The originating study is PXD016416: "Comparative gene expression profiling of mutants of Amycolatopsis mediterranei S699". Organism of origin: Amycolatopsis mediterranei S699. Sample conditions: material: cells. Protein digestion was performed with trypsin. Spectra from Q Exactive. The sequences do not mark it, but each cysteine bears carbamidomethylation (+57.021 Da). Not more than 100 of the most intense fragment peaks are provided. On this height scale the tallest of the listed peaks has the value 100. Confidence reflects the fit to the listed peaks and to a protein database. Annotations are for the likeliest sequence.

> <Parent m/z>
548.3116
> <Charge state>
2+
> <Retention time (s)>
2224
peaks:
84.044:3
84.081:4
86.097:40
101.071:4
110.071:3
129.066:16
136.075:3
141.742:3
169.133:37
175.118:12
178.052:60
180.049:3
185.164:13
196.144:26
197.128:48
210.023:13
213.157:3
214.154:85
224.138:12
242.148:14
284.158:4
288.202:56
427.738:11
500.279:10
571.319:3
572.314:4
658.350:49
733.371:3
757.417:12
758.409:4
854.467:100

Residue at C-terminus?
R (arginine).

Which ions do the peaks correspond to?
854.467 is y8, 214.154 is a2, 288.202 is y2, 658.350 is y6, 197.128 is int PV, 86.097 is L/I immonium, 169.133 is int PV-CO, 242.148 is b2, 757.417 is y7, 224.138 is b2-H2O, 175.118 is y1, 427.738 is y8²⁺, 500.279 is y4, 101.071 is a1, 284.158 is int PVS, 571.319 is y5, 84.044 is Q-NH3 immonium

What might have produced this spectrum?
QIPVSAPDLR
Estimated confidence: 99%

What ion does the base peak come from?
m/z 854.467 represents y8, namely the last 8 residues (PVSAPDLR), charge 1+.